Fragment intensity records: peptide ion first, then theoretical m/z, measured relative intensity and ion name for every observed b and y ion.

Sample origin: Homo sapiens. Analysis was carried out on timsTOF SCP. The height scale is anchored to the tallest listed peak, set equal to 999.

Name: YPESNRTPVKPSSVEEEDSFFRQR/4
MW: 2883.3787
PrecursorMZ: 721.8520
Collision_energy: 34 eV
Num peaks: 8
303.178 859 y_2+
390.166 434 b_3+
420.727 921 y_6++
522.759 999 b_9++
586.807 651 b_10++
722.365 991 b_13++
856.897 434 y_14++
1172.606 426 b_10+

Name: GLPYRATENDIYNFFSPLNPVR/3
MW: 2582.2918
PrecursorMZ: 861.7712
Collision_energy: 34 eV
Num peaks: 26
348.214 505 y_6++
371.240 999 y_3+
391.730 580 y_7++
465.264 781 y_8++
485.283 425 y_4+
538.798 867 y_9++
559.267 695 b_10++
595.819 746 y_10++
615.809 735 b_11++
677.351 672 y_11++
695.420 603 y_6+
697.341 746 b_12++
754.362 52 b_13++
782.452 459 y_7+
827.897 557 b_14++
888.457 706 b_8+
901.431 390 b_15++
929.520 402 y_8+
944.947 419 b_16++
1002.500 333 b_9+
1076.589 678 y_9+
1117.527 190 b_10+
1190.632 339 y_10+
1207.100 436 y_20++
1230.611 52 b_11+
1353.695 115 y_11+

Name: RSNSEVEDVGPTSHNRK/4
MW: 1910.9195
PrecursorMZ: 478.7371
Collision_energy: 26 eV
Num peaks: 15
358.183 765 b_3+
371.701 694 y_6++
420.228 928 y_7++
445.215 786 b_4+
448.738 794 y_8++
498.273 786 y_9++
554.316 864 y_4+
555.786 914 y_10++
574.258 524 b_5+
620.307 999 y_11++
641.348 135 y_5+
673.326 524 b_6+
742.395 545 y_6+
896.470 822 y_8+
917.396 354 b_8+

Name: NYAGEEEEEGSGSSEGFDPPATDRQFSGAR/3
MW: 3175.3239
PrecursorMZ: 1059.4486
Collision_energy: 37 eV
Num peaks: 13
278.114 999 b_2+
349.151 364 b_3+
411.222 722 y_7++
535.215 661 b_5+
537.278 378 y_5+
651.831 682 y_12++
664.257 290 b_6+
665.337 540 y_6+
709.345 945 y_13++
811.390 304 y_15++
922.342 500 b_8+
991.454 486 y_19++
1450.116 405 y_28++

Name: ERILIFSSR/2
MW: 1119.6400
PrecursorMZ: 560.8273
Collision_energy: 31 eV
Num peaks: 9
496.251 841 y_4+
512.319 350 b_4+
609.336 902 y_5+
625.403 999 b_5+
722.420 386 y_6+
772.472 789 b_6+
835.504 500 y_7+
859.504 464 b_7+
946.536 430 b_8+

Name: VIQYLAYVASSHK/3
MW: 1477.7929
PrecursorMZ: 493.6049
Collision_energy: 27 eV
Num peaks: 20
229.622 601 y_4++
341.218 348 b_3+
371.204 194 y_3+
396.206 631 y_7++
431.725 591 y_8++
458.236 999 y_4+
488.267 676 y_9++
504.282 308 b_4+
529.273 865 y_5+
569.798 606 y_10++
617.366 472 b_5+
628.341 999 y_6+
633.828 422 y_11++
688.403 437 b_6+
690.370 492 y_12++
791.405 442 y_7+
851.466 497 b_7+
862.442 199 y_8+
975.526 288 y_9+
1138.589 204 y_10+

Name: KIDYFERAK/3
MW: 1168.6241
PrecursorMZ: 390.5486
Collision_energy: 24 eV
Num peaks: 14
325.685 300 y_5++
357.213 307 b_3+
374.251 454 y_3+
398.697 225 b_6++
407.216 438 y_6++
464.730 724 y_7++
503.294 999 y_4+
512.267 280 b_8++
520.277 247 b_4+
521.272 280 y_8++
650.362 706 y_5+
796.388 165 b_6+
813.425 250 y_6+
928.452 522 y_7+

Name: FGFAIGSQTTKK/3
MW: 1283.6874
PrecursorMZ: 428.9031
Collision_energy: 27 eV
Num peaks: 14
275.208 329 y_2+
352.166 241 b_3+
376.255 359 y_3+
423.203 267 b_4+
431.753 209 y_8++
467.272 439 y_9++
477.303 285 y_4+
536.287 282 b_5+
540.806 494 y_10++
605.362 220 y_5+
692.394 274 y_6+
749.415 999 y_7+
862.499 359 y_8+
933.536 322 y_9+